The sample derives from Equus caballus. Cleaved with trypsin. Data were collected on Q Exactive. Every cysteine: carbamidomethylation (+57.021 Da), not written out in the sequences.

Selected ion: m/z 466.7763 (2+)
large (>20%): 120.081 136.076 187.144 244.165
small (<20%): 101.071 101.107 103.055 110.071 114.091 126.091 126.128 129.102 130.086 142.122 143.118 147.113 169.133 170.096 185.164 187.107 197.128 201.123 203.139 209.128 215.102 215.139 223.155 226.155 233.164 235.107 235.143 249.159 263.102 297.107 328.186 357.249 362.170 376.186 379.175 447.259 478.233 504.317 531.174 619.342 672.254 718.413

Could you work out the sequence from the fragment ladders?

Given a precursor m/z of 466.7763 and a charge of 2+, the neutral mass equals 931.538 Da.

y ions read from the C-terminal end; the starting point is water plus a proton (19.018):
y1 147.113: +128.095 = K
y2 244.165: +97.052 = P
y3 357.249: +113.084 = L/I
y4 504.317: +147.068 = F
y5 619.342: +115.025 = D
y6 718.413: +99.071 = V
What remains between the final y ion and the whole peptide (MH+)? 214.13 = a gap, perhaps L/I + T

Combined: {214.13}VDFLPK. These steps give only the mass of each gap. L = Leu or Ile.

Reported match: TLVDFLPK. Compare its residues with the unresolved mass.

TL weighs 214.132, for the gap of 214.13.
Whole peptide: calculated 931.538 Da, measured 931.538.

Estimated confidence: firm
Peak identities: imm(K) (101.11) | imm(F) (120.08) | y1-H2O (129.10) | y1-NH3 (130.09) | y1 (147.11) | VD-CO internal (187.11) | a2 (187.14) | b2-H2O (197.13) | VD internal (215.10) | b2 (215.14) | y2-H2O (226.16) | DF-CO internal (235.11) | y2 (244.17) | DF internal (263.10) | LVD internal (328.19) | y3 (357.25) | VDF internal (362.17) | DFL internal (376.19) | y4 (504.32) | y5 (619.34) | y6 (718.41)